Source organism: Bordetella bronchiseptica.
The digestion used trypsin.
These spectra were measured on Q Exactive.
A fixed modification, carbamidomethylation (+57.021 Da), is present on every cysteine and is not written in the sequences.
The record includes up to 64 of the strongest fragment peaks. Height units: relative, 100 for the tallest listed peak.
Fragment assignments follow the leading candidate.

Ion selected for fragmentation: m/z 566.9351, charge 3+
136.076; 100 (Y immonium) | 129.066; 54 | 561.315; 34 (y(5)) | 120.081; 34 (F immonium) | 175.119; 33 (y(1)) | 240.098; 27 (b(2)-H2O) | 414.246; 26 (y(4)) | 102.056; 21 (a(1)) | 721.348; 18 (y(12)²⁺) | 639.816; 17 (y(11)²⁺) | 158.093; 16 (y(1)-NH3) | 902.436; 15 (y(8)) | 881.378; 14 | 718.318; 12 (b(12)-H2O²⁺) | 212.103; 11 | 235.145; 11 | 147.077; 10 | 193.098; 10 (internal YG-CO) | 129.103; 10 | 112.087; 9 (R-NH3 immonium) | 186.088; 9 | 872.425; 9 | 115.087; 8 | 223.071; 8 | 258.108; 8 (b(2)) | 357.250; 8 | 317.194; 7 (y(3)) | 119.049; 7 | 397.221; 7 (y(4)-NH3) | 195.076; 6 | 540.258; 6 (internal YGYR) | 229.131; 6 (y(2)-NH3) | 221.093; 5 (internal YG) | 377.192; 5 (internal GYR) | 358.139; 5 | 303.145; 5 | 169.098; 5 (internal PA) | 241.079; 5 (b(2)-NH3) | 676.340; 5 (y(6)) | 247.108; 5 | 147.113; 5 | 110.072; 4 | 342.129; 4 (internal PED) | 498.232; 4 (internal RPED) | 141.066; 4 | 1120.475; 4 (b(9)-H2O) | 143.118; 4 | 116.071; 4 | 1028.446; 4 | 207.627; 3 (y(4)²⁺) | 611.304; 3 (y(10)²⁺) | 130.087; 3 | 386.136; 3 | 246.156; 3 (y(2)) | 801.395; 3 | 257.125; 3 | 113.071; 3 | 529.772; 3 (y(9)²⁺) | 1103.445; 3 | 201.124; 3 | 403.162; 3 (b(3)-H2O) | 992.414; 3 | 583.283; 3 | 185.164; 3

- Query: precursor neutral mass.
  1697.783 Da. Working: subtract the proton mass 1.00728 from the m/z, then multiply by 3.

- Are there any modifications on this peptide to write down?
  None.

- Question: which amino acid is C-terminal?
  Arginine [R].

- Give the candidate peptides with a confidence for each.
  EQYGYRPEDFPAAR
Conf.: very strong, 99%
Also possible: n/a

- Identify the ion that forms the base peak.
  m/z 136.076 is assigned as Y immonium, that is, the immonium ion of tyrosine.

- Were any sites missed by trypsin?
  No.

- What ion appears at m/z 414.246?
  The peak at m/z 414.246 is y(4): the last 4 residues (PAAR), charge 1+.